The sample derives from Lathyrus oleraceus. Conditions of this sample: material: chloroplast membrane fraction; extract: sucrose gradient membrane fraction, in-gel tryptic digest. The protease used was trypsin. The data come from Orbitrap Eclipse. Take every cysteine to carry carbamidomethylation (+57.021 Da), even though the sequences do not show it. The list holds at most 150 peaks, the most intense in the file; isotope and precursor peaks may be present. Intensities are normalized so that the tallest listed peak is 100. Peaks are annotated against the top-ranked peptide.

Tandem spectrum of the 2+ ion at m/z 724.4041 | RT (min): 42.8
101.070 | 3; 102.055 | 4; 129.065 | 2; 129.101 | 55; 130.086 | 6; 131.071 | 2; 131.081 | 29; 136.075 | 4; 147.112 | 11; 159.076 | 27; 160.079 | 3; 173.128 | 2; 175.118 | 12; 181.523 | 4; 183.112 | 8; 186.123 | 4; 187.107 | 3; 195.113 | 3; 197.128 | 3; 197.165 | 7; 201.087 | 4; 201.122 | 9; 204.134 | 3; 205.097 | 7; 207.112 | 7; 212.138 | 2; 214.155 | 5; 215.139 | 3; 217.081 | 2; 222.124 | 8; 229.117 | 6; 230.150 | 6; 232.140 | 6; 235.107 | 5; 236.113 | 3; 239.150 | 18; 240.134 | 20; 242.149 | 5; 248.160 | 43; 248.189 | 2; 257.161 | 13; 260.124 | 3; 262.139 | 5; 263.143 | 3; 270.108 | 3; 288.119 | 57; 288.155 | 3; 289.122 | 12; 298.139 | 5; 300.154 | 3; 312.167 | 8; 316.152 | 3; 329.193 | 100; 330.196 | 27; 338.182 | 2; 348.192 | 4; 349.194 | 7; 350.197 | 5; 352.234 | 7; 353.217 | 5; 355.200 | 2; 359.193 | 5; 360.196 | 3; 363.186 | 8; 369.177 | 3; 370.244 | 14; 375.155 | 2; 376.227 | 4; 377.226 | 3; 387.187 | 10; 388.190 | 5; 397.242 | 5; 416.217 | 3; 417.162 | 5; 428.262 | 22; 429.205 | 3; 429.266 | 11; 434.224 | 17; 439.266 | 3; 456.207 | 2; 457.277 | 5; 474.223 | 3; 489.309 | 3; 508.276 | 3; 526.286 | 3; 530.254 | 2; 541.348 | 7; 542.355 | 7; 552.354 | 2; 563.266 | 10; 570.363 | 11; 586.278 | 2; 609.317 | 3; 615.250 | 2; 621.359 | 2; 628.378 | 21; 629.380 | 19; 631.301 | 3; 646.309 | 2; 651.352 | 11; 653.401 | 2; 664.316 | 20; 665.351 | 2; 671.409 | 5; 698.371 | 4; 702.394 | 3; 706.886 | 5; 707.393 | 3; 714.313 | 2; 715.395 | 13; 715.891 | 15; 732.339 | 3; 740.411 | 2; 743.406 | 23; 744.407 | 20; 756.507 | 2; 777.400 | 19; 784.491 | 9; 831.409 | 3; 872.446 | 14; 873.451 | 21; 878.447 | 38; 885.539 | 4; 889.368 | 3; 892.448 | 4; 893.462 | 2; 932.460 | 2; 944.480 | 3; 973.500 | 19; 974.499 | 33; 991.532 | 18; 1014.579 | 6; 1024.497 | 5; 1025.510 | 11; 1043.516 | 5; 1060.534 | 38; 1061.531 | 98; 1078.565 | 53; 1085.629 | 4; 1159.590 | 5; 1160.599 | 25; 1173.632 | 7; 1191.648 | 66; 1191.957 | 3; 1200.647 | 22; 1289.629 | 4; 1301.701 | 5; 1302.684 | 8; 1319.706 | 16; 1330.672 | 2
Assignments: y1 +K (147.112) | y2 +T (248.160) | y3 +D (363.186) | y4 +A (434.224) | y5 +E (563.266) | y6 +T (664.316) | y7 +L (777.400) | y8 +T (878.447) | y9 +L (991.532) | y10 +S (1078.565) | y11 +L (1191.648) | y12 +Q (1319.706) | b2 +KQ (257.161) | b3 +L (370.244) | b4 +S (457.277) | b5 +L (570.363) | b6 +T (671.409) | b7 +L (784.491) | b8 +T (885.539) | b9 +E (1014.579) | b10 +A (1085.629) | b11 +D (1200.647) | b12 +T (1301.701) | b12^2 (651.352) | y1-18 (129.101) | y1-17 (130.086) | y2-18 (230.150) | y4-18 (416.217) | y6-18 (646.309) | y9-17 (974.499) | y10-17 (1061.531) | y11-18 (1173.632) | y12-17 (1302.684) | b2-18 (239.150) | b2-17 (240.134) | b3-18 (352.234) | b3-17 (353.217) | b4-18 (439.266) | b5-18 (552.354) | b6-18 (653.401) | parent-18^2 (715.395) | parent-17^2 (715.891) | internal-LS-28 (173.128) | internal-LS-18 (183.112) | internal-LT-18 (197.128) | internal-EA (201.087) | internal-LS (201.122) | internal-QL-28 (214.155) | internal-LT (215.139) | internal-DT (217.081) | internal-QL (242.149) | internal-ADT-18 (270.108) | internal-ADT (288.119) | internal-TEAD (417.162) | Imm-Q (101.070) | Imm-E (102.055) | internal-ADT+i (289.122)
Interpretation: KQLSLTLTEADTK [99%]
Formula: C62H110N16O23 | Calculated mass: 1446.7930 Da | Error: +0.5 ppm | Explained intensity: 54% | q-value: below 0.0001 | From protein: Uncharacterized protein (KIW84_070403, A0A9D4VHR2) | Residues: 49-61 | Observed mass: 1446.794 Da | Order taken from the database: none